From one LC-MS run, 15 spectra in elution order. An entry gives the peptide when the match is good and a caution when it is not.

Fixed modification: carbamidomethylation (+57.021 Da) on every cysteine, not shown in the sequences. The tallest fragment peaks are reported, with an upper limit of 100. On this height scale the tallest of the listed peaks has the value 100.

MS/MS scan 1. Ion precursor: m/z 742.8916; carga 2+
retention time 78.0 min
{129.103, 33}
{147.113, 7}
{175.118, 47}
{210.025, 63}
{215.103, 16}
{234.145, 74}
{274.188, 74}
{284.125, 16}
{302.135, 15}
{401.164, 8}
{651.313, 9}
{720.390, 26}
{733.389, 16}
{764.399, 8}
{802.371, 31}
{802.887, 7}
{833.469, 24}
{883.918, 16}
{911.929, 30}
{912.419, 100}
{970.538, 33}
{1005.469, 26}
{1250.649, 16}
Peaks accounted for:
147.113: y1
234.145: y2
720.390: y7
833.469: y8
970.538: y9
401.164: b4
651.313: b6
764.399: b7
1250.649: b12
129.103: y1-H2O
733.389: precursor-H2O++
Proposed peptide: AAEELHLTQSAVSK selected as M+1
Reliability: fairly high, 90%
Molecular formula: C63H106N18O23 | Calculated mass: 1482.7678 Da | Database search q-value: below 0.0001 | Neutral mass: 1483.769 Da (M+1 peak) | Stretches of unproven order: A1-E4, T8-V12

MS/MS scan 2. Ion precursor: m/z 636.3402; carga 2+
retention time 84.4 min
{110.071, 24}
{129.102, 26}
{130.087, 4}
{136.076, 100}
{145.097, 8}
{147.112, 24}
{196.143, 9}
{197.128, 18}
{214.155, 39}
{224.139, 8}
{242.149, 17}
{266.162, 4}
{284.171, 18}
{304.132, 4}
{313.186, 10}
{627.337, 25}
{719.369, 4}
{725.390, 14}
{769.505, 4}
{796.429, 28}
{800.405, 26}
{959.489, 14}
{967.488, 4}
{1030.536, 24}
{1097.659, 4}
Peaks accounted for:
147.112: y1
284.171: y2
725.390: y6
796.429: y7
959.489: y8
1030.536: y9
242.149: b2
313.186: b3
129.102: y1-H2O
130.087: y1-NH3
266.162: y2-H2O
224.139: b2-H2O
214.155: a2
627.337: precursor-H2O++
110.071: imm. H
136.076: imm. Y
Proposed peptide: QLAYAINN[Deamidated]VHK
Reliability: low, 50%
Close rivals: QLAYAIN[Deamidated]NVHK [low, 45%]
The peaks do not settle the modification site.
Neutral mass: 1270.666 Da

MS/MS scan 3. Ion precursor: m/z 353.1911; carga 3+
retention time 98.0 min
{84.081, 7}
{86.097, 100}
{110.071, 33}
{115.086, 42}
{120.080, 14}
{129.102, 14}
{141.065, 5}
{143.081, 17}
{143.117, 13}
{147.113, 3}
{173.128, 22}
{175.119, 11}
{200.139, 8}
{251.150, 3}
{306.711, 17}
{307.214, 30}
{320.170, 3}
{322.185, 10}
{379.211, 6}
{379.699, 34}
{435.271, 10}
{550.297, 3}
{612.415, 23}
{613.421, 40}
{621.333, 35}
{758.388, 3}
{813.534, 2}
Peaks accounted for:
175.119: y1
322.185: y2
435.271: y3
550.297: y4
621.333: y5
758.388: y6
379.699: y6++
251.150: LH internal
86.097: imm. L/I
110.071: imm. H
120.080: imm. F
Proposed peptide: ANLHADLFR selected as M+1
Reliability: high, 98%
Molecular formula: C47H73N15O13 | Calculated mass: 1055.5512 Da | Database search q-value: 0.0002 | Neutral mass: 1056.551 Da (M+1 peak) | Stretches of unproven order: A1-L3

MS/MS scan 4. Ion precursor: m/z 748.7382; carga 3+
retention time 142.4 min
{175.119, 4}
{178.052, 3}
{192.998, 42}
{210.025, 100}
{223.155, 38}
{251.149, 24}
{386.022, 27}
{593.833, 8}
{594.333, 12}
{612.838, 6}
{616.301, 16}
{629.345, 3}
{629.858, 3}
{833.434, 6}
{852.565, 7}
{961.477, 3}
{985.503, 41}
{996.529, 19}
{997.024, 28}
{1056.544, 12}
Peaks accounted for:
985.503: y8
1056.544: y9
996.529: y18++
251.149: b2
593.833: b11++
629.345: b12++
223.155: a2
594.333: b11++ iso1
997.024: y18++ iso1
Proposed peptide: HIDVSLALSLHAPNDELRNK selected as M+2
Reliability: low, 60%
Neutral mass: 2243.193 Da (M+2 peak)

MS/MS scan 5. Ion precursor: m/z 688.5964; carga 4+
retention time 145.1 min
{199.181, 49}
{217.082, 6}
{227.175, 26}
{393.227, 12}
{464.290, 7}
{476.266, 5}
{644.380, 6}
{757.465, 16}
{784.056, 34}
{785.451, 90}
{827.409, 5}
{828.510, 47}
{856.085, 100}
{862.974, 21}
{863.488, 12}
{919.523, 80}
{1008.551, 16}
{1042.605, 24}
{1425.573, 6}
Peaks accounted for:
644.380: y5
757.465: y6
828.510: y7
464.290: y8++
1042.605: y9
784.056: y21+++
856.085: y23+++
217.082: SE internal
Proposed peptide: ALSEGVEYRDASDTDVDVALNRLNK selected as M+1
Reliability: fairly high, 90%
Molecular formula: C115H188N34O44 | Calculated mass: 2749.3519 Da | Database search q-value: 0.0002 | Neutral mass: 2750.356 Da (M+1 peak) | Stretches of unproven order: A1-L2, S3-E4, G5-V16, N21-K25

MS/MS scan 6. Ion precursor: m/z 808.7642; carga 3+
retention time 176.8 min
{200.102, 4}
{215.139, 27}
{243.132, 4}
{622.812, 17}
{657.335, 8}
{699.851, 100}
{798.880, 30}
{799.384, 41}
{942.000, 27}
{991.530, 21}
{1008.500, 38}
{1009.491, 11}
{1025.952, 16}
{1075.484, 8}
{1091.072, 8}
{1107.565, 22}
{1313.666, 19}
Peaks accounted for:
1313.666: y11
657.335: y11++
942.000: y16++
991.530: y17++
1091.072: y19++
243.132: b2
215.139: a2
Proposed peptide: ELAQVEQALKPLDQEADRLEK selected as M+1
Reliability: low, 60%
Neutral mass: 2423.271 Da (M+1 peak)

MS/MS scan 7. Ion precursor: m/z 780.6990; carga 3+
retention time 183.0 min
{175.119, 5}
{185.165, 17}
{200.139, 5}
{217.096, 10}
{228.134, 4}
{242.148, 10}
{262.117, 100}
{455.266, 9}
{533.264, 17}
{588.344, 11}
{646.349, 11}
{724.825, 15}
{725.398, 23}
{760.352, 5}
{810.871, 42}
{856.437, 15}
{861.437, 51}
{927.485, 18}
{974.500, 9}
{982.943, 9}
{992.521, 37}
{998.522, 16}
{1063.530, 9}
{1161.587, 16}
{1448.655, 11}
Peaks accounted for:
175.119: y1
588.344: y5
725.398: y6
856.437: y7
927.485: y8
998.522: y9
1161.587: y10
1448.655: y13
724.825: y13++
760.352: y14++
810.871: y15++
262.117: b2
200.139: NI-CO internal
228.134: NI internal
Proposed peptide: FNIEDVTAGDDYAAMHQALTR selected as M+2
Reliability: high, 99%
Molecular formula: C100H152N28O35S | Calculated mass: 2337.0696 Da | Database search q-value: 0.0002 | Neutral mass: 2339.075 Da (M+2 peak) | Stretches of unproven order: F1-N2, I3-V6, G9-D11, Q17-T20

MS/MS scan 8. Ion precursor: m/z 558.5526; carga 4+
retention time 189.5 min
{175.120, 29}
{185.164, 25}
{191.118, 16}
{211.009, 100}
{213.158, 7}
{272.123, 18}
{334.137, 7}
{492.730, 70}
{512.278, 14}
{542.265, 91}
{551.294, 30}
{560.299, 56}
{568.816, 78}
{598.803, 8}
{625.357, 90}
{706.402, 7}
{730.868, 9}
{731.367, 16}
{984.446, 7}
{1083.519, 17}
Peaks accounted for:
706.402: y6
984.446: b8
492.730: b8++
1083.519: b9
542.265: b9++
598.803: b10++
334.137: ADF internal
Proposed peptide: LFHRDGEEVILSGADFALLK selected as M+1
Reliability: low, 60%
Neutral mass: 2230.181 Da (M+1 peak)

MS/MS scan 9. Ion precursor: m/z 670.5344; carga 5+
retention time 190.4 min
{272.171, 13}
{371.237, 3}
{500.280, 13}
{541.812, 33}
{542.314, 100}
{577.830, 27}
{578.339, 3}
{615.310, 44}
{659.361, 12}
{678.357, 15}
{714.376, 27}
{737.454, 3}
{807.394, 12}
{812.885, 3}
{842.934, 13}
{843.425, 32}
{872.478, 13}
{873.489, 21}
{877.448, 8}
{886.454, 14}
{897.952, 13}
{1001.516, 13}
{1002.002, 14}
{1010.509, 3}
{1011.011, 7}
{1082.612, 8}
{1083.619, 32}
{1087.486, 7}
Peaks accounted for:
272.171: y2
371.237: y3
500.280: y4
615.310: y5
714.376: y6
843.425: y7
1087.486: y9
659.361: b6
842.934: b15++
886.454: b16++
1010.509: b18++
877.448: b16-H2O++
1001.516: b18-H2O++
1002.002: b18-NH3++
1011.011: b18++ iso1
Proposed peptide: AIHSHLPADGRPFWVSFTLQDEEVDEVPR selected as M+1
Reliability: fairly high, 90%
Molecular formula: C151H223N41O46 | Calculated mass: 3346.6371 Da | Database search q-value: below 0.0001 | Neutral mass: 3347.636 Da (M+1 peak) | Stretches of unproven order: A1-L6, P7-V15, F17-T18, L19-Q20, D21-E22, P28-R29

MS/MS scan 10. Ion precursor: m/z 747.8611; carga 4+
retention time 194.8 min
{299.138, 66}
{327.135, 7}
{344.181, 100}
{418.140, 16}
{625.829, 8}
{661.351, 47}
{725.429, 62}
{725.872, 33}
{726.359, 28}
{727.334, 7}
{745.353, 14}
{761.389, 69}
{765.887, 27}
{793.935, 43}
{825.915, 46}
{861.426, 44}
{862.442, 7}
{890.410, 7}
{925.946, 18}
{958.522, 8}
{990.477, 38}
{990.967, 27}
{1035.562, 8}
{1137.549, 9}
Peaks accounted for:
625.829: y12++
661.351: y13++
725.872: y14++
761.389: y15++
825.915: y16++
861.426: y17++
925.946: y18++
990.477: y19++
418.140: b3
745.353: b6
727.334: b6-H2O
890.410: b7-H2O
Proposed peptide: CEQILTYVEEAEAEASDAHARPAGQLK selected as M+2
Reliability: fairly high, 90%
Molecular formula: C126H200N36O46S | Calculated mass: 2985.4138 Da | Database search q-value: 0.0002 | Neutral mass: 2987.415 Da (M+2 peak) | Stretches of unproven order: C1-Q3, I4-T6, Y7-V8, S16-K27

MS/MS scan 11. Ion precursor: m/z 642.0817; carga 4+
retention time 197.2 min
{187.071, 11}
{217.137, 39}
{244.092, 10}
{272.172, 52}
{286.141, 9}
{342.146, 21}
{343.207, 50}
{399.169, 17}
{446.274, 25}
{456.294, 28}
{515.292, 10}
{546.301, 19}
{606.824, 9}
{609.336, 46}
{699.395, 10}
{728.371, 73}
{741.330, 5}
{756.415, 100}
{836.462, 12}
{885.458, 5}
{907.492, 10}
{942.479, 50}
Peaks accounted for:
446.274: y4
609.336: y5
836.462: y7
907.492: y8
756.415: b6
606.824: b11++
728.371: b14++
187.071: GE internal
244.092: AGD internal
Proposed peptide: RVKGEWNSAAIAGDMAANLYGLTR selected as M+1
Reliability: fairly high, 90%
Molecular formula: C111H178N34O34S | Calculated mass: 2563.2965 Da | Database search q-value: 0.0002 | Neutral mass: 2564.298 Da (M+1 peak) | Stretches of unproven order: R1-W6, N7-I11, A12-D14, M15-A16, N18-L19, G21-R24

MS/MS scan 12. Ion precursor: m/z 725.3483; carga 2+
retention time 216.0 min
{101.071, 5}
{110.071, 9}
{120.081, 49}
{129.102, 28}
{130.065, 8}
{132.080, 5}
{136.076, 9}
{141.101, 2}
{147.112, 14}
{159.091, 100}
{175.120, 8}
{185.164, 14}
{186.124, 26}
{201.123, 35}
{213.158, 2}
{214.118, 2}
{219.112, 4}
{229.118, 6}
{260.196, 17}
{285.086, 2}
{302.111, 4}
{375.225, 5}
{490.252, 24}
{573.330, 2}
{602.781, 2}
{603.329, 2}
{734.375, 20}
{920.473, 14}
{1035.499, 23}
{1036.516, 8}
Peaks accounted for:
147.112: y1
260.196: y2
375.225: y3
490.252: y4
603.329: y5
734.375: y6
920.473: y8
1035.499: y9
229.118: b2
129.102: y1-H2O
602.781: y10-NH3++
201.123: a2
302.111: WD internal
159.091: imm. W
Proposed peptide: DLWDSVMIN[Deamidated]DLK
Reliability: high, 99%
Molecular formula: C64H100N14O22S | Calculated mass: 1448.6857 Da | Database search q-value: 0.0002 | Neutral mass: 1448.682 Da | Stretches of unproven order: D1-L2, S5-V6

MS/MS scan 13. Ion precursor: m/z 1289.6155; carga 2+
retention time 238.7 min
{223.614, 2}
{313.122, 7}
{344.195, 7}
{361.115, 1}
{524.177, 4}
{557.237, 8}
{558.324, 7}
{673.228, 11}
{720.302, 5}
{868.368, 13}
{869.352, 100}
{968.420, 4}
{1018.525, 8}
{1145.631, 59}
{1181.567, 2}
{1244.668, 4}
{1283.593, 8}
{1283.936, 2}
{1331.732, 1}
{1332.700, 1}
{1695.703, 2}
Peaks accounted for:
313.122: y2
673.228: y6
869.352: y8
968.420: y9
1018.525: b11
1181.567: b12
361.115: N[Deamidated]GGM internal
557.237: PVN[Deamidated]GGM internal
Proposed peptide: VVSFLASDGAAYVTGATVPVN[Deamidated]GGMYM
Reliability: low, 55%
Neutral mass: 2577.216 Da

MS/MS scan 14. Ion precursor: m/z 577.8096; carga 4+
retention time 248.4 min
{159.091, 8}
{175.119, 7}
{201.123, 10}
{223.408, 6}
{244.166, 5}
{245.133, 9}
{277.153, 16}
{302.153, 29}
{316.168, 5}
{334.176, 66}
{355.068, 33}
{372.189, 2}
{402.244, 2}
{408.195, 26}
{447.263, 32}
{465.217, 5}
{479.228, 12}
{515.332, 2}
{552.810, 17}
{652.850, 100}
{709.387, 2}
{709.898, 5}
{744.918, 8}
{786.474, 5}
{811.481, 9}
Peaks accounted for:
175.119: y1
552.810: y9++
652.850: y11++
709.387: y12++
744.918: y13++
Proposed peptide: EAGKTFANAIAEVREAVDFLR selected as M+1
Reliability: fairly high, 90%
Molecular formula: C102H163N29O32 | Calculated mass: 2306.2019 Da | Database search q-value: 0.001 | Neutral mass: 2307.209 Da (M+1 peak) | Stretches of unproven order: E1-N8, A11-E12, V13-L20

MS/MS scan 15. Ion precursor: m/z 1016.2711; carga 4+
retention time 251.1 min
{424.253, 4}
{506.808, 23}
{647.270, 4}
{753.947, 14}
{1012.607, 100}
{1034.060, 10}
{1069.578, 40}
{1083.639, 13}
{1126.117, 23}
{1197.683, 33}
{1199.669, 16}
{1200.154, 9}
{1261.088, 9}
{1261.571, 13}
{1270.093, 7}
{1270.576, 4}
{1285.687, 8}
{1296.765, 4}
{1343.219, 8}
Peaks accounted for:
1012.607: y10
506.808: y10++
1083.639: y11
1197.683: y12
1296.765: y13
753.947: y15++
424.253: PIVN internal
Proposed peptide: LSADEM[Oxidation]QGACFTISSLGHIGGTGFTPIVNAPEVAILGVSK selected as M+1
Reliability: very low, 30%
Close rivals: LSSDEMQGACFTISSLGHIGGTGFTPIVNAPEVAILGVSK selected as M+1 [very low, 30%]
Another sequence also explains some of the peaks.
Neutral mass: 4061.055 Da (M+1 peak)

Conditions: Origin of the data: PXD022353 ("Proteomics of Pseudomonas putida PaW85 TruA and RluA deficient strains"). The sample was sourced from Pseudomonas putida KT2440. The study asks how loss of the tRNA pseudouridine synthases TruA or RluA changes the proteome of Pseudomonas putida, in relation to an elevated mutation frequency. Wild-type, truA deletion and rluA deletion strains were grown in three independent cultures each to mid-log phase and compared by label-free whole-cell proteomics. Conditions of this sample: strain: PaW85 (KT2440 isogenic); material: whole cells; genotype: truA deletion; medium: M9 glucose + casamino acids; time: mid-log phase. Proteins were digested with trypsin. The mass spectrometer was LTQ Orbitrap XL.